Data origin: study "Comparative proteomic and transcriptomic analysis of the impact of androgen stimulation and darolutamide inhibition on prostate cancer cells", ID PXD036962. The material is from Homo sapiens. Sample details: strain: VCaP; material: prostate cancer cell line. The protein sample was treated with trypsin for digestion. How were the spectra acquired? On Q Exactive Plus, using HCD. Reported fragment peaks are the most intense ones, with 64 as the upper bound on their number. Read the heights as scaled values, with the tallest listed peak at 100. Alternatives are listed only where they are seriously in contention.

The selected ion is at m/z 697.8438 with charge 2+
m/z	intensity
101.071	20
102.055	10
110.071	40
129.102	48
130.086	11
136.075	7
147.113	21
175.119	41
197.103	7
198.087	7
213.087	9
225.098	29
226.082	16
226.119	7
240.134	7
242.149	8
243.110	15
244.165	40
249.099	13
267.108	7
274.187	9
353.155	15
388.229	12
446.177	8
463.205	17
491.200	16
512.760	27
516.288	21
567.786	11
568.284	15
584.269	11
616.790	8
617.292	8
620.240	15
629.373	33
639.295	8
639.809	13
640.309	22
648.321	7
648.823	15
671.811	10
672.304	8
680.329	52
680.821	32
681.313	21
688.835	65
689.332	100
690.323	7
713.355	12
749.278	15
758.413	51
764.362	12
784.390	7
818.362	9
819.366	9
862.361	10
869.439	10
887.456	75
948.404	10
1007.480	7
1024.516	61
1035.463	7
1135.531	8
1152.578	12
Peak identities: 175.119 is y1, 274.187 is y2, 388.229 is y3, 516.288 is y4, 629.373 is y5, 758.413 is y6, 887.456 is y7, 1024.516 is y8, 512.760 is y8²⁺, 1152.578 is y9, 243.110 is b2, 869.439 is y7-H2O, 1007.480 is y8-NH3, 567.786 is y9-H2O²⁺, 225.098 is b2-H2O, 226.082 is b2-NH3, 353.155 is b3-H2O, 491.200 is b4-NH3, 620.240 is b5-NH3, 749.278 is b6-NH3, 862.361 is b7-NH3, 101.071 is a1, 688.835 is precursor-H2O²⁺, 689.332 is precursor-NH3²⁺, 242.149 is internal-LQ, 249.099 is internal-HE-H2O, 267.108 is internal-HE, 102.055 is imm(E), 110.071 is imm(H), 568.284 is y9-H2O²⁺ iso1
What it could be:
1) QNQHEELQNVR [high, 99%]
Monoisotopic mass: 1393.6698 Da; Error: +2.3 ppm; Share of listed intensity explained: 62%; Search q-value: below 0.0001; From protein: Atlastin-2 (ATL2, Q8NHH9); Position in protein: 271-281; Measured neutral mass: 1393.673 Da